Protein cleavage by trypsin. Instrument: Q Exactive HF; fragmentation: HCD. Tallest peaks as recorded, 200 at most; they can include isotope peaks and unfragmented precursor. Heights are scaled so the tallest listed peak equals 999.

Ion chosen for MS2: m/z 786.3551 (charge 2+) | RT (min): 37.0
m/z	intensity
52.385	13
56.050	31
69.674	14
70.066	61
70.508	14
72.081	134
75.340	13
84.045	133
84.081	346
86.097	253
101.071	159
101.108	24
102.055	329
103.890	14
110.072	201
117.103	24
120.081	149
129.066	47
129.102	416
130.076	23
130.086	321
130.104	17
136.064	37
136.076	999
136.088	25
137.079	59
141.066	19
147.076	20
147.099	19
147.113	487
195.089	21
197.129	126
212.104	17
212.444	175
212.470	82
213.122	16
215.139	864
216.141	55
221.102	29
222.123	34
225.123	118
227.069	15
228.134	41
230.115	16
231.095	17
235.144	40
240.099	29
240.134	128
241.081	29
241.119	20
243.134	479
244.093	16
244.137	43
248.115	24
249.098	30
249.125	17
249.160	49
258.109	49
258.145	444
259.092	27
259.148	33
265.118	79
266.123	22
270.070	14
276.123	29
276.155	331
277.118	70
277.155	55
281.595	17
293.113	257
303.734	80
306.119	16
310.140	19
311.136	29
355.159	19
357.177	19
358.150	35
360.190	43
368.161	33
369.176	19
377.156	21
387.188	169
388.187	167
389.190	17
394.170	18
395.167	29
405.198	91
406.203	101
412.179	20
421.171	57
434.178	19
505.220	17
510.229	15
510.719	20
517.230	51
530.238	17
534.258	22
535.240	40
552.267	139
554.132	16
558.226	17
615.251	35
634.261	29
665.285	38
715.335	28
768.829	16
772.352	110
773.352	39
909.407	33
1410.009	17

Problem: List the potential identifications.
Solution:
  ELYEQHGYFEEK (near certain)

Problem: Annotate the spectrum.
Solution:
mz,ion
84.045,imm E-H2O
84.081,imm K-NH3
86.097,imm L/I
101.071,imm Q
101.108,imm K
102.055,a1
110.072,imm H
120.081,imm F
129.102,y1-H2O
130.086,y1-NH3
130.104,y1-H2O iso1
136.076,imm Y
137.079,imm Y iso1
147.113,y1
195.089,internal-HG
215.139,a2
216.141,a2 iso1
225.123,b2-H2O
230.115,internal-EQ-CO
231.095,internal-EE-CO
240.099,internal-EQ-H2O
241.081,internal-EE-H2O
243.134,b2
244.137,b2 iso1
249.125,internal-FE-CO
249.160,internal-LY-CO
258.109,internal-EQ
258.145,y2-H2O
259.092,internal-EE
259.148,y2-H2O iso1
265.118,internal-YE-CO
266.123,internal-QH
276.155,y2
277.118,internal-FE
277.155,internal-LY
293.113,internal-YE
358.150,internal-HGY
368.161,internal-GYF
377.156,internal-EQH-H2O
387.188,y3-H2O
395.167,internal-EQH
405.198,y3
421.171,internal-YEQ
505.220,internal-HGYF
510.229,y8-H2O(2+)
517.230,b4-H2O
534.258,y4-H2O
535.240,b4
552.267,y4
558.226,internal-YEQH
665.285,y10(2+)
715.335,y5
772.352,y6
773.352,y6 iso1
909.407,y7